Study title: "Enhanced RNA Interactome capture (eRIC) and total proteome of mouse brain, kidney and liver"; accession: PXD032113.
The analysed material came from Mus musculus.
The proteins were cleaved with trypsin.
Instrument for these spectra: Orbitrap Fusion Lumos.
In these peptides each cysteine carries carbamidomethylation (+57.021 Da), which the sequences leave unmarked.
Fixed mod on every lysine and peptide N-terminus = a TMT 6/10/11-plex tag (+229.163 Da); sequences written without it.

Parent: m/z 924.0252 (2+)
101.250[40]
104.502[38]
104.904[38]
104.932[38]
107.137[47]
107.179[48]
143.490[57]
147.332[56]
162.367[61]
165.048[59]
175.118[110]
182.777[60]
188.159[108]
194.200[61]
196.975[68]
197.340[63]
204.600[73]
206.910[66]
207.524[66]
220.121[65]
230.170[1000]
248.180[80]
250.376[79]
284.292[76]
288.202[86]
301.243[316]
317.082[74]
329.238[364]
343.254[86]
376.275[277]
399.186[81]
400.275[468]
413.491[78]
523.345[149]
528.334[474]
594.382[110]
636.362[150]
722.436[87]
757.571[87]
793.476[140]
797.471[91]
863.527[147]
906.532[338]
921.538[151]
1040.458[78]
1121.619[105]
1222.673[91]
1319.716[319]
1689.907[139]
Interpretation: VAQPTAEQAQAFK
Estimated confidence: 0.99
Error: +0.2 ppm | Share of listed intensity explained: 61% | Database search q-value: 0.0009 | Taxon: Mus musculus | Observed mass: 1846.036 Da
Labelled peaks:
  376.28 y1 +K
  523.35 y2 +F
  594.38 y3 +A
  722.44 y4 +Q
  793.48 y5 +A
  921.54 y6 +Q
  1121.62 y8 +AE
  1222.67 y9 +T
  1319.72 y10 +P
  329.24 b1 +V
  400.28 b2 +A
  528.33 b3 +Q
  797.47 b6 +PTA
  301.24 a1
  399.19 internal PTAE
  230.17 cleaved tag